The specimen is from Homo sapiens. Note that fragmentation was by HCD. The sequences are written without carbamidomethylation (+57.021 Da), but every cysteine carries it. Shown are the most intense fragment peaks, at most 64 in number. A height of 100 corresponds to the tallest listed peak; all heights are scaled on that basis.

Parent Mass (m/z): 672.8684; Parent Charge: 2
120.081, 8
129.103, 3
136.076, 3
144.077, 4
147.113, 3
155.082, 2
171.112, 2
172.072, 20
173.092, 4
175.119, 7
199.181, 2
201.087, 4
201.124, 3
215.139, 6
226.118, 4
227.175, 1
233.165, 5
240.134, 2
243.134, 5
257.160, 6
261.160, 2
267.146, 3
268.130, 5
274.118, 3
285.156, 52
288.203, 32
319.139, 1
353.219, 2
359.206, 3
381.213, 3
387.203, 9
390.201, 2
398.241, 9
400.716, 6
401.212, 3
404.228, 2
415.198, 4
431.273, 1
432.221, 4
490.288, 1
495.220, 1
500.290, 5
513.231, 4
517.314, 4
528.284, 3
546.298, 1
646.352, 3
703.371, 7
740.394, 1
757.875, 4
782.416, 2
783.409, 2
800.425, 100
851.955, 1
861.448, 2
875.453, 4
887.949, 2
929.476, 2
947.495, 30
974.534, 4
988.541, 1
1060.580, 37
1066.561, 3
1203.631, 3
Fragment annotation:
ion	m/z
y1 +R	175.119
y2 +L	288.203
y6	646.352
y7 +G	703.371
y8 +P	800.425
y8(2+)	400.716
y9 +F	947.495
y10 +L	1060.580
b2 +NG	172.072
b3 +I	285.156
b4 +L	398.241
y8-H2O	782.416
y9-H2O	929.476
b3-H2O	267.146
b3-NH3	268.130
b4-NH3	381.213
b5-NH3	528.284
a2	144.077
a3	257.160
internal-PG	155.082
internal-GI	171.112
internal-IL-CO	199.181
internal-IL	227.175
internal-LF-CO	233.165
internal-LF	261.160
internal-PGGSVD	513.231
immonium F	120.081
Best candidate: NGILFPGGSVDLR
Match confidence: 0.99
Mods: none; Formula: C60H97N17O18; Theoretical neutral mass: 1343.7197 Da; Intensity explained: 76%; Cleavages seen: 8 of 12; Taxon: Homo sapiens; Observed mass: 1343.722 Da; Order not fixed by the main ion series: N1-G2, G8-D11